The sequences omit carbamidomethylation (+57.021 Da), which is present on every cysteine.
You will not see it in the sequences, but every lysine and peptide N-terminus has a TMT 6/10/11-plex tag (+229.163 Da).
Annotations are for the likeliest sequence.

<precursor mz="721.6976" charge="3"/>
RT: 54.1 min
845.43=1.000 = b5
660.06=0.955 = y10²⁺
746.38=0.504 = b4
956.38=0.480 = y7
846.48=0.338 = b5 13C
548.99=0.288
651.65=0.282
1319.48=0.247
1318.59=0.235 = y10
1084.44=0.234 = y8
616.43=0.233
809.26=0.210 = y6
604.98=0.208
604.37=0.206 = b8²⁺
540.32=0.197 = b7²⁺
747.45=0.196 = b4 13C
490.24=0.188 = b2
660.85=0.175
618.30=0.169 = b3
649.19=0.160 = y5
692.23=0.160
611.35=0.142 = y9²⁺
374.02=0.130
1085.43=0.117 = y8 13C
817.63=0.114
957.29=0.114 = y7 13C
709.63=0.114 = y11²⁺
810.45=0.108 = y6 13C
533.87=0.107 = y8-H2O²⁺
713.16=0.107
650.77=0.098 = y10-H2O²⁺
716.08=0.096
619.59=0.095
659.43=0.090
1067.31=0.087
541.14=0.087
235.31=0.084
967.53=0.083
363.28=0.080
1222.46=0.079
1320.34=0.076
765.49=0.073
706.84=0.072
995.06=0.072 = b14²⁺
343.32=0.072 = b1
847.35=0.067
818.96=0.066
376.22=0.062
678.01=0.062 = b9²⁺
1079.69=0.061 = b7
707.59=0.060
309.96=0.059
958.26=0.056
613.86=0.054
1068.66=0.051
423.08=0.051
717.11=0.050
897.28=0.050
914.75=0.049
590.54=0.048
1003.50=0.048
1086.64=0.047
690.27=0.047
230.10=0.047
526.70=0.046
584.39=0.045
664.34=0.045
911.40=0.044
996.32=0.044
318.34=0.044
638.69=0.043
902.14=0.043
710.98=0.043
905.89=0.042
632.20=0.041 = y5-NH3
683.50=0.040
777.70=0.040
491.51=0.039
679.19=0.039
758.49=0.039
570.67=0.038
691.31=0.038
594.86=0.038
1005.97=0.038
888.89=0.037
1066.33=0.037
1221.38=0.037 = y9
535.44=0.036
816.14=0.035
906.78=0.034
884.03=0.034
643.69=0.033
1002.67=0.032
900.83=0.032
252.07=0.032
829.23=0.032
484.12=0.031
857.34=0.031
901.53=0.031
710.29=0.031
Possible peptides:
* LFQQVPHQFCNTVCR	0.99
PTMs: only the fixed ones | Formula: C92[13C]4H148N27[15N]O25S2 | Precursor error: -0.3 ppm | Cleavages seen: 11 of 14 | Species: Mus musculus | Neutral mass: 2162.071 Da | Order taken from the database: N11-C14

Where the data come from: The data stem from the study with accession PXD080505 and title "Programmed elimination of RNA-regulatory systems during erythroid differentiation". Species in the dataset: Homo sapiens and Mus musculus. Sample details: material: sorted blood reticulocytes; method: TMT multiplexed, SPS-MS3 with FAIMS; fraction: BPRP fraction 05. The proteins had been digested by trypsin. The fragmentation method was CID. MS2 resolution: low (0.5 m/z tolerance).